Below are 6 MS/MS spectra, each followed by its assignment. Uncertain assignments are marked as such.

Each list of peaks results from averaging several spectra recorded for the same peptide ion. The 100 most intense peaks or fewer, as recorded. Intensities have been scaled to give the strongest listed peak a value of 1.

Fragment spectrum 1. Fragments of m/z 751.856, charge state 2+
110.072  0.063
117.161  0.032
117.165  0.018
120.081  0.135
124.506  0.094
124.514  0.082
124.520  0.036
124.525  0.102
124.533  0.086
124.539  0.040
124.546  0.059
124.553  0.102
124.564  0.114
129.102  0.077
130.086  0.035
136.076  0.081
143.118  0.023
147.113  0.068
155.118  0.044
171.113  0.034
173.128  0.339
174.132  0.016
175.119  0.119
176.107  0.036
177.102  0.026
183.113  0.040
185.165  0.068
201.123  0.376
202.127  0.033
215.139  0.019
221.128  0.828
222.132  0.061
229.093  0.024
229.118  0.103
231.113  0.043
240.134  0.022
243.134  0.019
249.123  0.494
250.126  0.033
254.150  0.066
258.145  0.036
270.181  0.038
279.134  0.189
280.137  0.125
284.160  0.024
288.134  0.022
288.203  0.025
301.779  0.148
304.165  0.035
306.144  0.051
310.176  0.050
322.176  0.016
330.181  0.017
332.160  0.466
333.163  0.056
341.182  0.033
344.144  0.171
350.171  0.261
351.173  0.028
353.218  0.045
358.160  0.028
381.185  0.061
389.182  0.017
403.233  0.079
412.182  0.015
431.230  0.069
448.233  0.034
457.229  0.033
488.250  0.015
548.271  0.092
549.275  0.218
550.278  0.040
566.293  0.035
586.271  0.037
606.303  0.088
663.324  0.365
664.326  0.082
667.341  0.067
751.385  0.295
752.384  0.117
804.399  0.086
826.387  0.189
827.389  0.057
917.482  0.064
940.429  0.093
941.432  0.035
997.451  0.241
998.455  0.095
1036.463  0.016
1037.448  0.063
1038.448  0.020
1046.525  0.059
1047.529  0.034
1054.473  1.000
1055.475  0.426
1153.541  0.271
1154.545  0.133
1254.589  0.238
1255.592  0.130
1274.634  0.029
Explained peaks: 120.08 immonium F | 136.08 immonium Y | 173.13 int. TV-CO | 174.13 int. TV-CO isotope | 175.12 y1 | 183.11 int. TV-H2O | 201.12 int. TV | 202.13 int. TV isotope | 221.13 a2 | 222.13 a2 isotope | 229.09 int. GGN | 231.11 b2-H2O | 240.13 int. TVG-H2O | 249.12 b2 | 250.13 b2 isotope | 258.15 int. TVG | 288.20 y2 | 322.18 a3 | 332.16 b3-H2O | 333.16 b3-H2O isotope | 350.17 b3 | 351.17 b3 isotope | 431.23 b4-H2O | 448.23 y3 | 488.25 b5-H2O | 549.28 y4 | 550.28 y4 isotope | 606.30 y5 | 663.32 y6 | 664.33 y6 isotope | 826.39 y7 | 827.39 y7 isotope | 940.43 y8 | 941.43 y8 isotope | 997.45 y9 | 998.46 y9 isotope | 1036.46 y10-H2O | 1054.47 y10 | 1055.48 y10 isotope | 1153.54 y11 | 1154.55 y11 isotope | 1254.59 y12 | 1255.59 y12 isotope
Interpretation: TFTVGGNYGGTC[Carbamidomethyl]LR
ID confidence: firm
Mods: carbamidomethylation on C12
Chemical formula: C64H99N19O21S

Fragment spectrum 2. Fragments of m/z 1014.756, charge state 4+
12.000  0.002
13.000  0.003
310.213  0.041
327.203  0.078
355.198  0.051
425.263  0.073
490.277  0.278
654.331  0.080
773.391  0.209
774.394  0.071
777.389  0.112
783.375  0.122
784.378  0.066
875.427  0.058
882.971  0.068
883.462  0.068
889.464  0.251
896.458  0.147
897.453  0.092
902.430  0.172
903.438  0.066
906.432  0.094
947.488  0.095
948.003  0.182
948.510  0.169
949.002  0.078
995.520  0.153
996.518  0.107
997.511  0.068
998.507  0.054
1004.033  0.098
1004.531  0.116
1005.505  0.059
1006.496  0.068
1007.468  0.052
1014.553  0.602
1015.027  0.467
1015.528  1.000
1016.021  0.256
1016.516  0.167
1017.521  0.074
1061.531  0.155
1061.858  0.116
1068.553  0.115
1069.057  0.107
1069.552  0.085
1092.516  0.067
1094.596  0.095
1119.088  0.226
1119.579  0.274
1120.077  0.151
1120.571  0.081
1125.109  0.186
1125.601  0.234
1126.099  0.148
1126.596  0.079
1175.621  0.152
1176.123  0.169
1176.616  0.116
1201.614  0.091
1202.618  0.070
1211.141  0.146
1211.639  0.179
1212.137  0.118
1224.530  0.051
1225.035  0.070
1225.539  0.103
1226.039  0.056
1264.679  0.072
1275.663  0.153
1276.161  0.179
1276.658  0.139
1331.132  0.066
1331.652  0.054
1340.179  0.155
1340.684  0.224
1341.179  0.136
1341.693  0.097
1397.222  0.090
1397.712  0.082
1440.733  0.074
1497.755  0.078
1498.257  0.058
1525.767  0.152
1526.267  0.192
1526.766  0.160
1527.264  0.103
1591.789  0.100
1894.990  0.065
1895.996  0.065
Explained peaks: 425.26 y3 | 654.33 y5 | 783.38 y6 | 784.38 y6 isotope | 875.43 b9 | 882.97 y16++ | 883.46 y16++ isotope | 896.46 y7 | 897.45 y7 isotope | 947.49 y17++ | 948.00 y17++ isotope | 948.51 y17++ 2nd isotope | 949.00 y17++ 3rd isotope | 995.52 y8 | 996.52 y8 isotope | 997.51 y8 2nd isotope | 998.51 y8 3rd isotope | 1004.03 y18++ | 1004.53 y18++ isotope | 1068.55 y19++ | 1069.06 y19++ isotope | 1069.55 y19++ 2nd isotope | 1094.60 y9 | 1119.09 y20++ | 1119.58 y20++ isotope | 1120.08 y20++ 2nd isotope | 1120.57 y20++ 3rd isotope | 1175.62 y21++ | 1176.12 y21++ isotope | 1176.62 y21++ 2nd isotope | 1211.14 y22++ | 1211.64 y22++ isotope | 1212.14 y22++ 2nd isotope | 1275.66 y23++ | 1276.16 y23++ isotope | 1276.66 y23++ 2nd isotope | 1340.18 y24++ | 1340.68 y24++ isotope | 1341.18 y24++ 2nd isotope | 1341.69 y24++ 3rd isotope | 1525.77 y29++ | 1526.27 y29++ isotope | 1526.77 y29++ 2nd isotope | 1527.26 y29++ 3rd isotope
Interpretation: SVNSM[Oxidation]GLGIMGGGSLEEALTELETGRADAVVVLENDLHR
ID confidence: fair
Other contenders: SVNSMGLGIM[Oxidation]GGGSLEEALTELETGRADAVVVLENDLHR (speculative)
The peaks do not settle the modification site.

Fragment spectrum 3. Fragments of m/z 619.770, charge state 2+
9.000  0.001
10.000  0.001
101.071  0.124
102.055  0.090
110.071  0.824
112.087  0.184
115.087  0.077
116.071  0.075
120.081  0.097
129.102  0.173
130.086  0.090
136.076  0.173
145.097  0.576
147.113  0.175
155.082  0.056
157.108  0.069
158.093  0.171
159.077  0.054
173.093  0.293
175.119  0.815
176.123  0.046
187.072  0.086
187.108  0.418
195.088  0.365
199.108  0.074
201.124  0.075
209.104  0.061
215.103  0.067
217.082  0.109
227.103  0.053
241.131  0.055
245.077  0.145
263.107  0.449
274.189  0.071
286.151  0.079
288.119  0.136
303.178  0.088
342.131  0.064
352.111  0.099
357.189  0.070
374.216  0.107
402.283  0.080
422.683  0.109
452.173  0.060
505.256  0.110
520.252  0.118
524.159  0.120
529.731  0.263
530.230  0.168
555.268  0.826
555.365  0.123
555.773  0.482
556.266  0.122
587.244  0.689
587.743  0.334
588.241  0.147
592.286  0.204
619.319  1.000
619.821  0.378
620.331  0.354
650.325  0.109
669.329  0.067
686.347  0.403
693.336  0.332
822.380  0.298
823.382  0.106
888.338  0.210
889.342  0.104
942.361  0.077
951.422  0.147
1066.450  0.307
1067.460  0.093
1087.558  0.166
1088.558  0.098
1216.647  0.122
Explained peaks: 102.06 immonium E | 112.09 immonium R-NH3 | 145.10 a2 | 155.08 b2-H2O | 157.11 y1-H2O | 158.09 y1-NH3 | 173.09 b2 | 175.12 y1 | 176.12 y1 isotope | 286.15 y3-NH3 | 288.12 b3 | 303.18 y3 | 357.19 y4-NH3 | 374.22 y4 | 505.26 y5 | 592.29 y6 | 693.34 y7 | 822.38 y8 | 823.38 y8 isotope | 951.42 y9 | 1066.45 y10 | 1067.46 y10 isotope
Interpretation: TADEETSMAGAR
ID confidence: firm
Mods: none
Chemical formula: C47H79N15O22S

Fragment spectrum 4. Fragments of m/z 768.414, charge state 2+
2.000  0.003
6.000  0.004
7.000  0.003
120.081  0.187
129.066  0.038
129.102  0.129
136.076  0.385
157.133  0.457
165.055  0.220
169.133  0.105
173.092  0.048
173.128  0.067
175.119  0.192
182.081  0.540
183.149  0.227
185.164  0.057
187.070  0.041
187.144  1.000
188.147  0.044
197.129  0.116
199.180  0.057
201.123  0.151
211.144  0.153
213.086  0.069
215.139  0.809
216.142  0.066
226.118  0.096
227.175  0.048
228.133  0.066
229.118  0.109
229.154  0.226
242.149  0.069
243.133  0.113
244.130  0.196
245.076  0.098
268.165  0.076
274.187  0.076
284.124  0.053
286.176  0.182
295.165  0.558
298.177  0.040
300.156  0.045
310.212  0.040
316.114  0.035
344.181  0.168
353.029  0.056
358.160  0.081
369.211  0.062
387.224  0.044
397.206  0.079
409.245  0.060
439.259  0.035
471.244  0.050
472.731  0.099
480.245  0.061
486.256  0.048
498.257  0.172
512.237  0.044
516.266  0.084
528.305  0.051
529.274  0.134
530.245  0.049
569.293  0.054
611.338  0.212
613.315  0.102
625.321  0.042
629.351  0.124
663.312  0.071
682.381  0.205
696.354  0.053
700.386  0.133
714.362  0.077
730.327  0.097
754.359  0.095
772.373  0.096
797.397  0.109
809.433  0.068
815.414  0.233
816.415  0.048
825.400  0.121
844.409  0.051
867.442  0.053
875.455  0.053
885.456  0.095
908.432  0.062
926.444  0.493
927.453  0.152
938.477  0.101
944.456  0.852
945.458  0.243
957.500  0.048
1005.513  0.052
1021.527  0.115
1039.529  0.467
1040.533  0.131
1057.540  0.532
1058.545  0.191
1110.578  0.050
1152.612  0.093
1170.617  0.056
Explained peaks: 136.08 immonium Y | 173.09 int. AT | 182.08 y1 | 187.07 int. AD | 187.14 a2 | 188.15 a2 isotope | 197.13 b2-H2O | 199.18 int. LL-CO | 215.14 b2 | 216.14 b2 isotope | 227.18 int. LL | 243.13 int. EL | 245.08 int. DE | 268.17 b3-H2O | 286.18 b3 | 295.17 y2 | 300.16 int. LAD | 316.11 int. ADE | 344.18 int. TEL | 358.16 int. DEL | 369.21 b4-H2O | 387.22 b4 | 471.24 int. DELL | 498.26 b5-H2O | 516.27 b5 | 611.34 b6-H2O | 629.35 b6 | 682.38 b7-H2O | 700.39 b7 | 797.40 b8-H2O | 815.41 b8 | 816.42 b8 isotope | 926.44 b9-H2O | 927.45 b9-H2O isotope | 944.46 b9 | 945.46 b9 isotope | 1039.53 b10-H2O | 1040.53 b10-H2O isotope | 1057.54 b10 | 1058.55 b10 isotope | 1152.61 b11-H2O | 1170.62 b11
Interpretation: TLATELADELLAIY
ID confidence: firm
Mods: none
Chemical formula: C70H114N14O24

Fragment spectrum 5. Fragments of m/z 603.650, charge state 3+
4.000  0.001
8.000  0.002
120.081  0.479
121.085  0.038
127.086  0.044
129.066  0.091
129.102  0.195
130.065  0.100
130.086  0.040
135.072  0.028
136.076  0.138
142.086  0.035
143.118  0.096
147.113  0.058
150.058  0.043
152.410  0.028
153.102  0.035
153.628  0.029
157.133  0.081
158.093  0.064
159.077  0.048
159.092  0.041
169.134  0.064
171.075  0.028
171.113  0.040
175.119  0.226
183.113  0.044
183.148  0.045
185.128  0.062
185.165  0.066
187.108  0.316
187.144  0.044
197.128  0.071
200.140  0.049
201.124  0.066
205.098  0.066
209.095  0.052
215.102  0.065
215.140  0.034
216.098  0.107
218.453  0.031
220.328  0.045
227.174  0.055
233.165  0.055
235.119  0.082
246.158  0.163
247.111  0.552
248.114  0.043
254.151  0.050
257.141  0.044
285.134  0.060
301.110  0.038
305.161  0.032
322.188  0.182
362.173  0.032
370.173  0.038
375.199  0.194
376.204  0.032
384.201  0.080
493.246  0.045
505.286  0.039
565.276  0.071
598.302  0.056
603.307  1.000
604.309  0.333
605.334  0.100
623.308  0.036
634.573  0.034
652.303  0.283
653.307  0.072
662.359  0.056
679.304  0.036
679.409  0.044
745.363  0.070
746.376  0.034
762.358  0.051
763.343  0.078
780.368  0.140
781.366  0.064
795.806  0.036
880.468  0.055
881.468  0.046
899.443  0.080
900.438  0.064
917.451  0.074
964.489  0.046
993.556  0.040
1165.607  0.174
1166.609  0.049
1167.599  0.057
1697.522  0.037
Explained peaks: 120.08 immonium F | 121.09 immonium F isotope | 150.06 y1 | 216.10 b2 | 247.11 y2 | 248.11 y2 isotope | 662.36 b6 | 880.47 b8 | 881.47 b8 isotope | 993.56 b9 | 1165.61 b11 | 1166.61 b11 isotope | 1167.60 b11 2nd isotope
Interpretation: TNVPHIFAIGDIVGQPM
ID confidence: good
Mods: none
Chemical formula: C82H129N21O23S

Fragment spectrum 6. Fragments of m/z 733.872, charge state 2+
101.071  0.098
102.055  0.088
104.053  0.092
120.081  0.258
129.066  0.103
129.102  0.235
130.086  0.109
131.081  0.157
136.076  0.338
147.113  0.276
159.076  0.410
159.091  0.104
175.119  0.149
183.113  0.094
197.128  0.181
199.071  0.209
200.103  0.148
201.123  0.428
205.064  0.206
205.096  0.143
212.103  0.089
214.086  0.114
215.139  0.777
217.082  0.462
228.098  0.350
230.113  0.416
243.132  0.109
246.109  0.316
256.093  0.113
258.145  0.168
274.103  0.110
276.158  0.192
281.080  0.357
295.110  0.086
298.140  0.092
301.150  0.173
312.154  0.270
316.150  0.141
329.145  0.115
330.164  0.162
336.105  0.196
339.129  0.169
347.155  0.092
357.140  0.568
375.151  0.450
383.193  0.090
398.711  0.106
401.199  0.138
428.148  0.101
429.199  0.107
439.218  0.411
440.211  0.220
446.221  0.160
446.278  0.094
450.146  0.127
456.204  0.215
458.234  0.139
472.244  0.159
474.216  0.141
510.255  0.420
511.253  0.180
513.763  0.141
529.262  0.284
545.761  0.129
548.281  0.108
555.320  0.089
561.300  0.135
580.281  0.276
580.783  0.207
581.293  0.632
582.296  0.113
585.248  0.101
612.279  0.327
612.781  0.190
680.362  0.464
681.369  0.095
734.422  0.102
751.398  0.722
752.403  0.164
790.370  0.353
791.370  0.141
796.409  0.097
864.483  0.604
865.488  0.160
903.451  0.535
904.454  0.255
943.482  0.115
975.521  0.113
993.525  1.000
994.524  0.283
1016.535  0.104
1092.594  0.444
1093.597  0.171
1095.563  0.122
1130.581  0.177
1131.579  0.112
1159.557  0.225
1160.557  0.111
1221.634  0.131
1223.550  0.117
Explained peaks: 102.06 immonium E | 129.10 y1-H2O | 130.09 y1-NH3 | 131.08 a2 | 136.08 immonium Y | 147.11 y1 | 159.08 b2 | 199.07 int. SE-H2O | 215.14 int. EL-CO | 217.08 int. SE | 228.10 b3-H2O | 243.13 int. EL | 246.11 b3 | 256.09 int. GSE-H2O | 258.15 y2-H2O | 274.10 int. GSE | 276.16 y2 | 298.14 int. SEV-H2O | 316.15 int. SEV | 347.16 a4 | 357.14 b4-H2O | 375.15 b4 | 439.22 y3 | 446.22 a5 | 456.20 b5-H2O | 474.22 b5 | 510.26 y4 | 511.25 y4 isotope | 581.29 y5 | 582.30 y5 isotope | 585.25 b6-H2O | 680.36 y6 | 681.37 y6 isotope | 751.40 y7 | 752.40 y7 isotope | 864.48 y8 | 865.49 y8 isotope | 975.52 y9-H2O | 993.53 y9 | 994.52 y9 isotope | 1092.59 y10 | 1093.60 y10 isotope | 1221.63 y11
Interpretation: TGSEVELAVAAYEK
ID confidence: firm
Mods: none
Chemical formula: C64H103N15O24

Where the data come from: Origin (species): Escherichia coli. Fragmentation type: HCD.